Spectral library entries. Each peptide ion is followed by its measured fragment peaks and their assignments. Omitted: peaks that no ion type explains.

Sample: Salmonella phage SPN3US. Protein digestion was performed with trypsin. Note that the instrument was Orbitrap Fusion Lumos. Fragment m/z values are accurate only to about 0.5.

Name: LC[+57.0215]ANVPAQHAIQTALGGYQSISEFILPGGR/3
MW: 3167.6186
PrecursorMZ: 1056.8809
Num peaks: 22
136.04 8 imm(Y)
274.12 16 b2
345.14 10 b3
369.22 10 y4-NH3
386.19 100 y4
387.22 13 y4 M+1
445.16 11 y8++
459.21 13 b4
499.27 38 y5
500.29 7 y5 M+1
530.22 10 a5
541.22 6 b5-NH3
558.22 15 b5
612.39 12 y6
759.40 20 y7
760.40 5 y7 M+1
847.38 6 y16++
888.42 9 y8
975.43 36 y9
976.41 14 y9 M+1
1088.52 11 y10
1175.53 18 b11 or y11
Posterior probability: 0.99

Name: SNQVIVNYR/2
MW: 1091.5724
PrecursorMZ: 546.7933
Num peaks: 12
157.12 12 y1-H2O
175.12 34 y1
202.00 31 b2
313.12 14 b3-NH3
320.15 12 y2-H2O
330.12 30 b3
452.09 23 y3
537.95 20 parent-H2O++
551.21 49 y4
664.29 100 y5
763.32 45 y6
891.41 19 y7
Posterior probability: 0.99